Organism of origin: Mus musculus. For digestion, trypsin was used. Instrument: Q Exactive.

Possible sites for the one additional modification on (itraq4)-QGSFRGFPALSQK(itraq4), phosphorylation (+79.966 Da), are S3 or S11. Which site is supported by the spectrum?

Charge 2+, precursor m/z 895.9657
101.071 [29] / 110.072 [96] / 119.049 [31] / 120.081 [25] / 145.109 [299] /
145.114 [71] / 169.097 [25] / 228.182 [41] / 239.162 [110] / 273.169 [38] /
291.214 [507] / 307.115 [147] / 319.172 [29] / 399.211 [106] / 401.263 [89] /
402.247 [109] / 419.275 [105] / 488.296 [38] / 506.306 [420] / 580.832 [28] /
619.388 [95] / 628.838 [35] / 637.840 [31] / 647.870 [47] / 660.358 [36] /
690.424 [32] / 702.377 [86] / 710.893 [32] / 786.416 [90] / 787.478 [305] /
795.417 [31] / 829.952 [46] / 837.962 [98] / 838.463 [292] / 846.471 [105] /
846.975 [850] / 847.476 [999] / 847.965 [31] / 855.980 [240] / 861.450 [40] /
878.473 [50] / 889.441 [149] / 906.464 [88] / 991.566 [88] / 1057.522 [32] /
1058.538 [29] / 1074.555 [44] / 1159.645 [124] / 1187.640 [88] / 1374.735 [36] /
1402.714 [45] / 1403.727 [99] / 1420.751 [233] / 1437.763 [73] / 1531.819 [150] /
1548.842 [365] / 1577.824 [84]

S3 fits y_3 at 506.306, y_4 at 619.388 and y_6 at 787.478; the alternative, S11, fails to. So it is S3: (itraq4)-QGS(ph)FRGFPALSQK(itraq4).

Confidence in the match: 0.99
Assignments: 291.214 y_1; 419.275 y_2; 506.306 y_3; 619.388 y_4; 690.424 y_5; 787.478 y_6; 991.566 y_8; 647.870 y_10++; 273.169 b_1; 401.263 y_2-H2O; 402.247 y_2-NH3; 488.296 y_3-H2O; 710.893 y_12-H3PO4++; 399.211 b_3-H3PO4; 702.377 b_5-H3PO4; 906.464 b_7-H3PO4; 1074.555 b_9-H3PO4; 1187.640 b_10-H3PO4; 637.840 b_11-H3PO4++; 846.975 precursor-H3PO4++; 169.097 PA internal; 101.071 imm(Q); 120.081 imm(F); 145.109 intact tag; 847.476 precursor-H3PO4++ isotope